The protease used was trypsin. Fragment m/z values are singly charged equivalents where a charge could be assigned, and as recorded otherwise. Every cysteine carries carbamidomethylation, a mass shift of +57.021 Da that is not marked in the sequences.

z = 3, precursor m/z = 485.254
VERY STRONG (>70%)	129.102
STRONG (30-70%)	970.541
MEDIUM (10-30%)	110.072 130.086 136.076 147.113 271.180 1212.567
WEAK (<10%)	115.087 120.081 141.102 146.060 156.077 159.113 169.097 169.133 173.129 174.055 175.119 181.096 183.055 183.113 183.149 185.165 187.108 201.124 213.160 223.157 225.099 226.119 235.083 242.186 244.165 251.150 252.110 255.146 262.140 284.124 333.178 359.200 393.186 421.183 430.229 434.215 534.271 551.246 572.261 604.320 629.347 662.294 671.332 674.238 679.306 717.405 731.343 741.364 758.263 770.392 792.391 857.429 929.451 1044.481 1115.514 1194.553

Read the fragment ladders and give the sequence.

Precursor m/z 485.254, charge 3+, neutral mass 1452.740 Da.

The y series is read from the C-terminus and starts from water plus a proton (19.018):
y1 147.113: +128.095 = K
y2 262.140: +115.027 = D
y3 333.178: +71.038 = A
y5 551.246: +218.068 = a gap consistent with A + M(+15.99), or M + S
y6 679.306: +128.060 = Q
y7 792.391: +113.085 = L/I
y8 929.451: +137.060 = H
y9 1044.481: +115.030 = D
y10 1115.514: +71.033 = A
y11 1212.567: +97.053 = P
MH+ exceeds the last y ion by 241.18, corresponding to a gap consistent with K + L/I

What the steps support is (241.18 Da)PADHLQ(218.068 Da)ADK; they leave the rest open. L is written for L/I.

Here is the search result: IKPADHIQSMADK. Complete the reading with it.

- IK: calculated 241.179, observed 241.18
- SM: calculated 218.073, observed 218.068
The whole peptide comes to 1452.739 Da, against 1452.740 measured.

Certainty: 99%
Ions assigned: immonium H at 110.072 | y1-H2O at 129.102 | y1-NH3 at 130.086 | y1 at 147.113 | b2 at 242.186 | y2 at 262.140 | internal-PAD at 284.124 | y3 at 333.178 | internal-PADH at 421.183 | y5 at 551.246 | y6 at 679.306 | y7 at 792.391 | y8 at 929.451 | y9 at 1044.481 | y10 at 1115.514 | y11-H2O at 1194.553 | y11 at 1212.567